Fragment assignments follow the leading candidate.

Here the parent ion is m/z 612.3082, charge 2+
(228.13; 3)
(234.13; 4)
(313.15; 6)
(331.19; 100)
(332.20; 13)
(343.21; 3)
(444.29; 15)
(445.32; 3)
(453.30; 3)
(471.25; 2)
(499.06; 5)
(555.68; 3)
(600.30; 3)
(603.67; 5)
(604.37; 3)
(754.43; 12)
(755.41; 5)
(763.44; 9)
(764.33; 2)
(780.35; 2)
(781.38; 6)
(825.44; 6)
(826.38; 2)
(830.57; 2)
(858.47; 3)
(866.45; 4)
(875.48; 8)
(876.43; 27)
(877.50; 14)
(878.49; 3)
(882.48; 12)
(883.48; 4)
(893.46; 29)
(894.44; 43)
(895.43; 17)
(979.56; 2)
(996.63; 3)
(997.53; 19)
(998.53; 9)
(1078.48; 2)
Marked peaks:
228.13,b3
234.13,y2
313.15,y3-H2O
331.19,y3
444.29,y4
445.32,y4 13C
453.30,b6-NH3
600.30,b7-NH3
754.43,y6
755.41,y6 13C
763.44,b8-NH3
764.33,b8-NH3 13C
780.35,b8
825.44,y7
826.38,y7 13C
875.48,b9-H2O
876.43,b9-NH3
877.50,b9-NH3 13C
882.48,y8
883.48,y8 13C
893.46,b9
979.56,y9-NH3
996.63,y9
Potential peptides:
1) GGLNGAM[Oxidation]YLPSK (confidence 99%)
Modified residues: oxidation on M7; Calculated mass: 1222.6016 Da; Explained intensity: 66%; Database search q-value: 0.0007; Species: Rattus norvegicus; Measured neutral mass: 1222.602 Da; Stretches of unproven order: G1-L3, M7-Y8, S11-K12

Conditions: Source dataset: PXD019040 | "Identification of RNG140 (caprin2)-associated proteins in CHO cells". The sample material stems from Rattus norvegicus. The study looks for proteins that associate with the RNA-binding protein RNG140 (caprin2), which is involved in translational regulation. CHO cells stably expressing GFP or RNG140-GFP were immunoprecipitated with anti-GFP, and the co-precipitated proteins were identified by mass spectrometry. Sample details: strain: CHO; material: cells; genotype: stable expression of RNG140-GFP; treatment: anti-GFP immunoprecipitation; extract: immunoprecipitate, in-gel trypsin digest. Proteins were proteolysed with trypsin. Acquisition was done on LTQ Orbitrap Elite. Fragment m/z values are accurate only to about 0.5.